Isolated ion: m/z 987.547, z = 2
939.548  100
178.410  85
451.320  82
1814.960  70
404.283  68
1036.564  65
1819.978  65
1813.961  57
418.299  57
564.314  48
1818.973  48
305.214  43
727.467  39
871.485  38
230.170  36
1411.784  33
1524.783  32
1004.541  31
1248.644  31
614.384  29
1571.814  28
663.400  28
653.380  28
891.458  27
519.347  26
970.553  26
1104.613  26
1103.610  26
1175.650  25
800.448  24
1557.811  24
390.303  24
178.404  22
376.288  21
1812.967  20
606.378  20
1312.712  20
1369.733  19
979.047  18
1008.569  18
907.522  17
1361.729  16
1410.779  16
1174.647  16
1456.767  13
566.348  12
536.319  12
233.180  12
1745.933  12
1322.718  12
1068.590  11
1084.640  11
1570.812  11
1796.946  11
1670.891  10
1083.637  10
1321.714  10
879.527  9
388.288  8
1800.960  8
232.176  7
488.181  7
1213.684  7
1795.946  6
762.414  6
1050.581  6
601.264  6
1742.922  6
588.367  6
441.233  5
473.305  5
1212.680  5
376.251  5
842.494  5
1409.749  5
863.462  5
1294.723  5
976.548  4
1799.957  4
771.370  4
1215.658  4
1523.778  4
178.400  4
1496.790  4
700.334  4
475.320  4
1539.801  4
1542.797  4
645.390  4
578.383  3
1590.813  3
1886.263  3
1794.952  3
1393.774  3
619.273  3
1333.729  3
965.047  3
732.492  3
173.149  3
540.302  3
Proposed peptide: [+304.2071]-VC[+57.0215]PTEIVAFSDK[+304.2071]
Probability correct: 0.99
Modifications: a TMTpro tag on the N-terminus, carbamidomethylation on C2 and a TMTpro tag on K12
Chemical formula: C76[13C]14H146N16[15N]4O26S
Cleavages seen: 10 of 11
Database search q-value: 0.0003
Species: Homo sapiens
Observed mass: 1973.079 Da
Termini: one end was not made by the enzyme
Residues the ladder does not order: P3-T4
Annotated peaks:
m/z 451.320: y1
m/z 404.283: b1
m/z 564.314: b2
m/z 305.214: intact tag
m/z 871.485: y5
m/z 1004.541: b6
m/z 653.380: y3
m/z 891.458: b5
m/z 970.553: y6
m/z 1104.613: b7 13C
m/z 1103.610: b7
m/z 800.448: y4
m/z 376.288: a1
m/z 1410.779: y10
m/z 1174.647: b8
m/z 566.348: y2
m/z 536.319: a2
m/z 1322.718: b9 13C
m/z 1084.640: y7 13C
m/z 1570.812: y11
m/z 1083.637: y7
m/z 1321.714: b9
m/z 488.181: int C[+57.0215]PTE
m/z 1213.684: y8 13C
m/z 762.414: b4
m/z 441.233: int PTEI
m/z 1212.680: y8
m/z 863.462: a5
m/z 976.548: a6
m/z 1523.778: b11
m/z 540.302: int PTEIV

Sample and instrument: This one is from Homo sapiens. Recorded for this sample: strain: HCT116; material: cell lysate; extract: soluble fraction after 48-58 °C heat gradient; multiplexed treatments: water control, O-acetyl-ADP-ribose, ADP-ribose, nicotinamide, NAD, AMP (1 mM each). Digestion of the proteins employed trypsin. Mass spectrometer: Orbitrap Fusion Lumos. Fragmentation method: HCD.